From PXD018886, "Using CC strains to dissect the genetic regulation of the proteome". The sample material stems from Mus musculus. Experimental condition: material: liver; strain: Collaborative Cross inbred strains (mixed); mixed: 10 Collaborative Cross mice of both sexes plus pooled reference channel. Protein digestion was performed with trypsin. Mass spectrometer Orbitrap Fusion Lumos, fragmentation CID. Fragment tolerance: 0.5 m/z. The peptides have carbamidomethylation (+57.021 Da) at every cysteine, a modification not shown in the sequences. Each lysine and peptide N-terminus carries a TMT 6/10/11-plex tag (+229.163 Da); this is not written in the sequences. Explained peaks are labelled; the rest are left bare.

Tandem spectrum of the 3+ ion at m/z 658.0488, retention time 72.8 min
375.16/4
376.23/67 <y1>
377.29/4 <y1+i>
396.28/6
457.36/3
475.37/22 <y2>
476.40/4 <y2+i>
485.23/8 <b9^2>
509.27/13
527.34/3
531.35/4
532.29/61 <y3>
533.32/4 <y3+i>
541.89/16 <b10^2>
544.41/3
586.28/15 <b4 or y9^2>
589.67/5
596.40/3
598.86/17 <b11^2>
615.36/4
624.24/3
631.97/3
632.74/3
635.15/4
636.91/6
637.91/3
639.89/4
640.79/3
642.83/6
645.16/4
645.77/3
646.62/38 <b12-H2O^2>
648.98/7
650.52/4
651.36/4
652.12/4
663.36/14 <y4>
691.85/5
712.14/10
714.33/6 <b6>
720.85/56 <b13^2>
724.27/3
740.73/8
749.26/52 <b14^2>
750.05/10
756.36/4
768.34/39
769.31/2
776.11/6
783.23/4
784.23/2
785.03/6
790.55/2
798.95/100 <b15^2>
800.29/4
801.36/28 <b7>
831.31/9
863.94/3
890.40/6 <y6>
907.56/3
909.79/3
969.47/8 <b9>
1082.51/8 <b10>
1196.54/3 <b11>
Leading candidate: GGLEAGSPAINLMGVK
Confidence: high
Mods: only the fixed ones
Formula: C81[13C]8H152N20[15N]2O25S
Precursor error: +0.9 ppm
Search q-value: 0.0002
Source protein: Protein mono-ADP-ribosyltransferase PARP9 (Parp9, Q8CAS9)
Location: 516-531
Species: Mus musculus
Neutral mass: 1971.125 Da
Residues the ladder does not order: G1-G6, P8-A9